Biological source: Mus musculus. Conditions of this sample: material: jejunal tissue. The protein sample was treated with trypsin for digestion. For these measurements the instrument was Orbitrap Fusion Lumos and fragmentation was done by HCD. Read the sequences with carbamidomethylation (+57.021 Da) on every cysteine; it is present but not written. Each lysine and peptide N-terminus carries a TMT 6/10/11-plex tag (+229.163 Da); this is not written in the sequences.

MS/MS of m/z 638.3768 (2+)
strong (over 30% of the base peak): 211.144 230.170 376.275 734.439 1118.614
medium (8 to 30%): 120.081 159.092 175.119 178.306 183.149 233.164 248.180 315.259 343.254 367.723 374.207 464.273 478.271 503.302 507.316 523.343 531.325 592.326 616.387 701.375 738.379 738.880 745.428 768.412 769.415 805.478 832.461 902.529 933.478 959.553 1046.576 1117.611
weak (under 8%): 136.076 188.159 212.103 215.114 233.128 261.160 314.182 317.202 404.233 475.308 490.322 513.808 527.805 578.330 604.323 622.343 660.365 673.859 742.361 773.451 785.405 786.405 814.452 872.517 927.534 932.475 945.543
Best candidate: SSVLESLVGR
Confidence: almost certain, 99%
Alternative assignments: none close
Modified residues: only the fixed ones | Elemental formula: C52[13C]4H99N14[15N]O18 | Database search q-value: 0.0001 | Protein's organism: Mus musculus
Annotated peaks: 175.119 (y1+), 215.114 (y2-NH3+), 230.170 (tag ion), 314.182 (y3-NH3+), 317.202 (b1+), 404.233 (b2+), 475.308 (a3+), 503.302 (b3+), 531.325 (y5+), 616.387 (b4+), 660.365 (y6+), 745.428 (b5+), 773.451 (y7+), 814.452 (b6-H2O+), 832.461 (b6+), 872.517 (y8+), 927.534 (b7-H2O+), 945.543 (b7+), 959.553 (y9+)